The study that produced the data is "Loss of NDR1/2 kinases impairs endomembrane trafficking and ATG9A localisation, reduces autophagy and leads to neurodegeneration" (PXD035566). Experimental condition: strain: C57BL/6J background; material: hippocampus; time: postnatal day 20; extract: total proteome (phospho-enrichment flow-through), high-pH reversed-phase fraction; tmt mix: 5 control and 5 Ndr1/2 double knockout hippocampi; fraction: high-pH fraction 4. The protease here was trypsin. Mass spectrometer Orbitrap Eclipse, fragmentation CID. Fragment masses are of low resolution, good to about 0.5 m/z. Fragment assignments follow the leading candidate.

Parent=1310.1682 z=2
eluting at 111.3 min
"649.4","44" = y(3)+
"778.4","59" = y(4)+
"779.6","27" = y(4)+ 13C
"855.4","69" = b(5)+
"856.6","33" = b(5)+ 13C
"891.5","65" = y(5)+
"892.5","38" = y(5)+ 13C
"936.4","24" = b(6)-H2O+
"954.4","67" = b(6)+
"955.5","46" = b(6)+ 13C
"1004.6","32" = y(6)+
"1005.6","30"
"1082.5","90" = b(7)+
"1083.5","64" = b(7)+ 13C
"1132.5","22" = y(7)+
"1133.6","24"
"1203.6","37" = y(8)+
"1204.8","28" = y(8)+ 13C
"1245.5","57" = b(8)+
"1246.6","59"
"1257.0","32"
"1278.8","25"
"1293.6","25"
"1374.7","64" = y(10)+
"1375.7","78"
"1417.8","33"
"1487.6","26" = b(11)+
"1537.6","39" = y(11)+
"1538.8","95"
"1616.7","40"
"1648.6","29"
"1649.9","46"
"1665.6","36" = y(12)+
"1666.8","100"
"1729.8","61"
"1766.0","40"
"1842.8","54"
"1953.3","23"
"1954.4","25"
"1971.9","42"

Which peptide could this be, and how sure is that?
{"(tmt)-NYC(cam)STVQYGNAQIIEC(cam)LK(tmt)": "high, 99%"}

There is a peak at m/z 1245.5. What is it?
It is b(8)+ at m/z 1245.5: the first 8 residues (NYCSTVQY), charge 1+.

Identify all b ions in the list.
b5, b6, b7, b8 and b11.